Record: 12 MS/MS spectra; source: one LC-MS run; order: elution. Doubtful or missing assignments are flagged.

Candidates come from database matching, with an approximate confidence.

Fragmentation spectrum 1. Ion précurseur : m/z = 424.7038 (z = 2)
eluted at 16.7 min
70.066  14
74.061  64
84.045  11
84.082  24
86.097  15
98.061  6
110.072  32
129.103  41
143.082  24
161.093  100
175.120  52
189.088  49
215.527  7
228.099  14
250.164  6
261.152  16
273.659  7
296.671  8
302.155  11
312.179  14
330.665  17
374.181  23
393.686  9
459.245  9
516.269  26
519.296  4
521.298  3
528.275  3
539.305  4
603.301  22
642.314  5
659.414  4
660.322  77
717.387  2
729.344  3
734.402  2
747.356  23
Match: TSGSGFHR
Match probability: 99%
Taxon: Mus musculus
Fragment ions:
74.061 → a1
110.072 → immonium H
161.093 → a2
175.120 → y1
189.088 → b2
228.099 → b3-H2O
302.155 → y5(2+)
312.179 → y2
330.665 → y6(2+)
374.181 → y7(2+)
459.245 → y3
516.269 → y4
603.301 → y5
642.314 → y6-H2O
660.322 → y6
729.344 → y7-H2O
747.356 → y7

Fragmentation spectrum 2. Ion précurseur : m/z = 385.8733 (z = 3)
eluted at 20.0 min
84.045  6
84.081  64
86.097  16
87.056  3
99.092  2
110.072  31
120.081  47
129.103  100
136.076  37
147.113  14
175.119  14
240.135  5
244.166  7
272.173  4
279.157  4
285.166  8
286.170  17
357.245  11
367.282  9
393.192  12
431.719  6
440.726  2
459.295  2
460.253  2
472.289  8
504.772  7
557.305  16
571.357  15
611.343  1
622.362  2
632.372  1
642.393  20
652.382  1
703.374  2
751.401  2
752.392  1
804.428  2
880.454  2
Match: FKEEYKSPK
Match probability: 99%
Taxon: Mus musculus
Fragment ions:
84.045 → immonium E-H2O
84.081 → immonium K-NH3
120.081 → immonium F
129.103 → y1-H2O
136.076 → immonium Y
147.113 → y1
244.166 → y2
431.719 → y7-H2O(2+)
440.726 → y7(2+)
459.295 → y4
504.772 → y8(2+)
622.362 → y5
751.401 → y6
880.454 → y7

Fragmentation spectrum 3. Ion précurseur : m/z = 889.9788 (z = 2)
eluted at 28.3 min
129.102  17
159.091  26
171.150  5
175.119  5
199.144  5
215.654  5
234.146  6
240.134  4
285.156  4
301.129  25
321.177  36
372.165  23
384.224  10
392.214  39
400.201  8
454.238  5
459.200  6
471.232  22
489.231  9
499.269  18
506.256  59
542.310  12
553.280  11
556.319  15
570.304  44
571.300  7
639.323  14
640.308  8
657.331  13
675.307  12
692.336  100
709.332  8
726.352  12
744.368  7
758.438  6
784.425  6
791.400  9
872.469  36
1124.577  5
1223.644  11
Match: KVRGDVGPGESGGPLTPR
Match probability: 90%
Taxon: Mus musculus
Fragment ions:
175.119 → y1
556.319 → b5
570.304 → b12(2+)
784.425 → y8
1124.577 → y12
1223.644 → y13

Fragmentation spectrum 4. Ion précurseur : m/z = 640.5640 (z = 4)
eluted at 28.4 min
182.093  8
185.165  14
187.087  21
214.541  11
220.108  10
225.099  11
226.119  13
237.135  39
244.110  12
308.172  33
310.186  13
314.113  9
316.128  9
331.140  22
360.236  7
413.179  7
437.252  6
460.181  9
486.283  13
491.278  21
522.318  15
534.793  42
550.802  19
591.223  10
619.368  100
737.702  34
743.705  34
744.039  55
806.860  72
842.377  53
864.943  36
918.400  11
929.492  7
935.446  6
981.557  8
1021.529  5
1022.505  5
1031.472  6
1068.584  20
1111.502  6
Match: SGWEENKSLQQGDEHSKPPHLR
Match probability: 90%
Taxon: Mus musculus
Fragment ions:
310.186 → y5(2+)
331.140 → b3
460.181 → b4
486.283 → y8(2+)
522.318 → y4
550.802 → y9(2+)
619.368 → y5
743.705 → y19(3+)
744.039 → y19(3+) iso1
864.943 → y15(2+)
918.400 → b8
1031.472 → b9

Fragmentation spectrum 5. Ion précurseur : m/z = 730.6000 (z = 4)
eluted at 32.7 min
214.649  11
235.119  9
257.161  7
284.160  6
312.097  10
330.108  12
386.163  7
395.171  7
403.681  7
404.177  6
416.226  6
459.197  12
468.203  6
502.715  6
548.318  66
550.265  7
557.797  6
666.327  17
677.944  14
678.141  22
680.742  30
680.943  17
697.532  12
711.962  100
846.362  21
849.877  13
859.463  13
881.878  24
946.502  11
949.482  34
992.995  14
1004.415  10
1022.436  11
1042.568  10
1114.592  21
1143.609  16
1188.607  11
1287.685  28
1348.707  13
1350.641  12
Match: ETHHSNTQSPEVSHPHPASPVDPYLR
Match probability: 90%
Taxon: Mus musculus
Fragment ions:
284.160 → internal SPV
395.171 → b7-H2O(2+)
404.177 → b7(2+)
459.197 → b8-H2O(2+)
468.203 → b8(2+)
502.715 → b9-H2O(2+)
548.318 → y4
550.265 → internal PEVSH
557.797 → y10(2+)
859.463 → y7
946.502 → y8
949.482 → y17(2+)
992.995 → y18(2+)
1004.415 → b9-H2O
1022.436 → b9
1114.592 → y10
1348.707 → y12

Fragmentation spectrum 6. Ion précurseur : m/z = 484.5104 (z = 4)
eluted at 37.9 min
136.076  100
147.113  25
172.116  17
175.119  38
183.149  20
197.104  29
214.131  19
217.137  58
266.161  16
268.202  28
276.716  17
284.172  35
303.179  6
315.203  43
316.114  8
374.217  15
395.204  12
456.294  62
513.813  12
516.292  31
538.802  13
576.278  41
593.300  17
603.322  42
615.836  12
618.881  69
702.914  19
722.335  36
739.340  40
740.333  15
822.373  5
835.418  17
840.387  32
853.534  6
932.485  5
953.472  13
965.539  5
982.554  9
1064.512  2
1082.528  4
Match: KKPLLSDAELTYYEHK
Match probability: 90%
Taxon: Mus musculus
Fragment ions:
136.076 → immonium Y
147.113 → y1
266.161 → y2-H2O
284.172 → y2
316.114 → internal DAE
395.204 → y3-H2O
576.278 → y4
739.340 → y5
822.373 → y6-H2O
840.387 → y6
953.472 → y7
965.539 → b9-NH3
982.554 → b9
1064.512 → y8-H2O

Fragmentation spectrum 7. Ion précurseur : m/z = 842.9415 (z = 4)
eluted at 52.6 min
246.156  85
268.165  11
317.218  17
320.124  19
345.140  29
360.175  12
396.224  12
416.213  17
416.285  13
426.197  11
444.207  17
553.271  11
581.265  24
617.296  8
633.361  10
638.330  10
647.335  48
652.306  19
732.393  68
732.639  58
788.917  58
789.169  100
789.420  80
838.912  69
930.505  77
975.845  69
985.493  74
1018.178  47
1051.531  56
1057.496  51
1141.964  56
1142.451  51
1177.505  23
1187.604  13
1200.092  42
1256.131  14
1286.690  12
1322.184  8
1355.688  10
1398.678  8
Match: TDAGVHALSNAAHLDIQRRPGQSPFSPEVVAK
Match probability: 60%
Fragment ions:
317.218 → y3
345.140 → b4
416.213 → a5
416.285 → y4
426.197 → b5-H2O
444.207 → b5
553.271 → a6
581.265 → b6
652.306 → b7
788.917 → y30(4+)
789.169 → y30(4+) iso1
789.420 → y30(4+) iso2
975.845 → y27(3+)
1018.178 → b29(3+)

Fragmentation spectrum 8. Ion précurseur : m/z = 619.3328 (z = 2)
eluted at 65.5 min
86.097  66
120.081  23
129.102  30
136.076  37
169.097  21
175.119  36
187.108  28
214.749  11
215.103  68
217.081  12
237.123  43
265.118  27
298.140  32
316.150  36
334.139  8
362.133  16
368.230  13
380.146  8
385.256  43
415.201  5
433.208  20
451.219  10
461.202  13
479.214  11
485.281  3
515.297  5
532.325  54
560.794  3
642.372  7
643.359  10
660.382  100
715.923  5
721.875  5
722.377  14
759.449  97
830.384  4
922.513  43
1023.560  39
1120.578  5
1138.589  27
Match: VDTYVQFPLR
Match probability: 99%
Taxon: Mus musculus
Fragment ions:
86.097 → immonium L/I
120.081 → immonium F
136.076 → immonium Y
175.119 → y1
187.108 → a2
215.103 → b2
217.081 → internal DT
237.123 → internal TY-CO
265.118 → internal TY
298.140 → b3-H2O
316.150 → b3
362.133 → internal DTY-H2O
368.230 → y3-NH3
380.146 → internal DTY
385.256 → y3
451.219 → a4
461.202 → b4-H2O
479.214 → b4
515.297 → y4-NH3
532.325 → y4
560.794 → y9-H2O(2+)
643.359 → y5-NH3
660.382 → y5
759.449 → y6
922.513 → y7
1023.560 → y8
1120.578 → y9-H2O
1138.589 → y9

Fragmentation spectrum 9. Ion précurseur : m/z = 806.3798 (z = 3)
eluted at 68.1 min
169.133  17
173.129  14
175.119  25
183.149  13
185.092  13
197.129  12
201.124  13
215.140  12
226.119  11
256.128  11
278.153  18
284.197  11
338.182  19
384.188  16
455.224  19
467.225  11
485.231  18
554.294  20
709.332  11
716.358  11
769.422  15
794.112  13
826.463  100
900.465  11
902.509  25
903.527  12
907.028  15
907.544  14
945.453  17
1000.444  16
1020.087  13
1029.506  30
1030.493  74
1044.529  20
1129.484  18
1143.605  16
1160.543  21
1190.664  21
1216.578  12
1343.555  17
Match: EIERLQMEMKEDDMTFLMK
Match probability: 90%
Taxon: Mus musculus
Fragment ions:
215.140 → a2
256.128 → b4-NH3(2+)
278.153 → y2
709.332 → b11(2+)
769.422 → b6
900.465 → b7
1000.444 → y8
1029.506 → b8
1129.484 → y9
1160.543 → b9

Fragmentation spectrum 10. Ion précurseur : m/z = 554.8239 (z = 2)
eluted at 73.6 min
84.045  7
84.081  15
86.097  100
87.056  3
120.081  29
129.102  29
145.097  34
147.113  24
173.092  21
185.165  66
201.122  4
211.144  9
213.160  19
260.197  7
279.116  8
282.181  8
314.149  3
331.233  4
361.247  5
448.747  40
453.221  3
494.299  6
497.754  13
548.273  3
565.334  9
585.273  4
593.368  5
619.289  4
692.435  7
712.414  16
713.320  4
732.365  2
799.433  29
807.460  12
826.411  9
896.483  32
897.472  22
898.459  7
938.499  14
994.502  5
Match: VLPSFGFTLK
Match probability: 99%
Taxon: Mus musculus
Fragment ions:
84.081 → immonium K-NH3
86.097 → immonium L/I
120.081 → immonium F
129.102 → y1-H2O
147.113 → y1
185.165 → a2
211.144 → internal LP
213.160 → b2
260.197 → y2
361.247 → y3
448.747 → y8(2+)
565.334 → y5
799.433 → y7
896.483 → y8

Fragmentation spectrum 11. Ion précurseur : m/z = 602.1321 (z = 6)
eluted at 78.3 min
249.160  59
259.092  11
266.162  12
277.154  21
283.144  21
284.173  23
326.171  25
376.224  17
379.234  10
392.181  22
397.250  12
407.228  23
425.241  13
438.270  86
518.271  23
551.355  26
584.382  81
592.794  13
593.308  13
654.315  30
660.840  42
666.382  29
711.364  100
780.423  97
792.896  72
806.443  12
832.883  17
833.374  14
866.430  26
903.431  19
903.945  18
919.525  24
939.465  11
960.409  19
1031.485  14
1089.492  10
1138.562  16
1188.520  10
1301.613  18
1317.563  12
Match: VLYIDIDIHHGDGVEEAFYTTDRVMTVSFHK
Match probability: 90%
Fragment ions:
266.162 → y2-H2O
284.173 → y2
376.224 → b3
392.181 → internal YID
518.271 → y4
660.840 → y11(2+)
711.364 → y12(2+)
792.896 → y13(2+)
866.430 → y14(2+)
903.431 → b16(2+)

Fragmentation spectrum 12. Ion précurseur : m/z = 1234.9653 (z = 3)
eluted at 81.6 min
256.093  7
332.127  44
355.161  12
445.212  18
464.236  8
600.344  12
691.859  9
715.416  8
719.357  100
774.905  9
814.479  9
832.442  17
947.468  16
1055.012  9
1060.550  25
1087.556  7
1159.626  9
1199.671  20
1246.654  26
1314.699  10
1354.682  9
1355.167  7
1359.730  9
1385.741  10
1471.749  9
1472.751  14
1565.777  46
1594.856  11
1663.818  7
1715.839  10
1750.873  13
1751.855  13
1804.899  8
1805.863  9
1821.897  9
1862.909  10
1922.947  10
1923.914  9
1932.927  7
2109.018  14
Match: AMELKPLNVSNNALVWTASDYADGEAKVEQLAVR
Match probability: 90%
Taxon: Mus musculus
Fragment ions:
332.127 → b3
445.212 → b4
600.344 → y11(2+)
691.859 → b13(2+)
715.416 → y6
774.905 → y14(2+)
814.479 → y7
1055.012 → y19(2+)
1199.671 → y11
1314.699 → y12
1385.741 → y13
1565.777 → y29(2+)
1594.856 → b15
1663.818 → y15
1750.873 → y16
1821.897 → y17
1922.947 → y18
2109.018 → y19

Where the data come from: The biological source of the sample is Mus musculus. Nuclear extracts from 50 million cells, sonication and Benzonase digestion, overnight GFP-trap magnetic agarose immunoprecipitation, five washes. Recorded for this sample: material: nuclear extract; extract: GFP-trap immunoprecipitate. Protease used: trypsin. Spectra were recorded on Q Exactive HF-X using HCD fragmentation.